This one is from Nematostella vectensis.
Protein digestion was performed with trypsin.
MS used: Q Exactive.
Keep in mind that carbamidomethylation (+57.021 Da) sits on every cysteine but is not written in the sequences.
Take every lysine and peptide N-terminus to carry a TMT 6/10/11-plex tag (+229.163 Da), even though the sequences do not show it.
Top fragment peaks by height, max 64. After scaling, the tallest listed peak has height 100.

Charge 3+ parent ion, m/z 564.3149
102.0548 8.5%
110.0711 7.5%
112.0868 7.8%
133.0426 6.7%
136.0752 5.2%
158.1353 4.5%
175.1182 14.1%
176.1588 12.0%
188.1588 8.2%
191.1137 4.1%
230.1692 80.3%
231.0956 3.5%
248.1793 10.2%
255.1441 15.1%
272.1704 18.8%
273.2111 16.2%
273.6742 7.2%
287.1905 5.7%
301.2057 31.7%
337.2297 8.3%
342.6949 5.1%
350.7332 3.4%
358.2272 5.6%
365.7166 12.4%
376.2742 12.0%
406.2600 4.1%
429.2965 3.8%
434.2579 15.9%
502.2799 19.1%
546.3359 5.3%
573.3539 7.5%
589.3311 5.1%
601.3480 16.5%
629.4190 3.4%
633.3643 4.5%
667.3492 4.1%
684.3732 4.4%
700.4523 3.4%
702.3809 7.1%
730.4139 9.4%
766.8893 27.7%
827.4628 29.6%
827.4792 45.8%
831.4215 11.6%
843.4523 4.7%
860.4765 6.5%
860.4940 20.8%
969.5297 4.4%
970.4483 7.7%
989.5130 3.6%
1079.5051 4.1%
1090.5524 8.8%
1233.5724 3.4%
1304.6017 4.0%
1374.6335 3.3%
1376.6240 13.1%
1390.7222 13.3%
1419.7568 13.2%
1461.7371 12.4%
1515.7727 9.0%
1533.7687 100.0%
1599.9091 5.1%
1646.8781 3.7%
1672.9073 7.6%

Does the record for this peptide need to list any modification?
Negative.

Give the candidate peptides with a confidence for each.
AGSGVTECAKPR (99%)

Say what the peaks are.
{"102.0548": "immonium E", "112.0868": "immonium R-NH3", "133.0426": "immonium C(cam)", "175.1182": "y1", "230.1692": "cleaved tag", "255.1441": "y2-NH3", "272.1704": "y2", "273.2111": "a1", "301.2057": "b1", "350.7332": "y4^2", "358.2272": "b2", "502.2799": "b4", "573.3539": "a5", "589.3311": "int. CAK", "601.3480": "b5", "667.3492": "y10^2", "860.4940": "y5", "1390.7222": "y11", "1419.7568": "b10"}

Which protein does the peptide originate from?
Uncharacterized protein (NEMVEDRAFT_v1g241699, A7RZ47), residues 398 to 409.

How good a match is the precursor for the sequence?
The calculated m/z equals 564.3152; accordingly, the error equals -0.5 ppm.

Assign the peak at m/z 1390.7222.
The signal at m/z 1390.7222 is annotated y11: the last 11 residues (GSGVTECAKPR), charge 1+.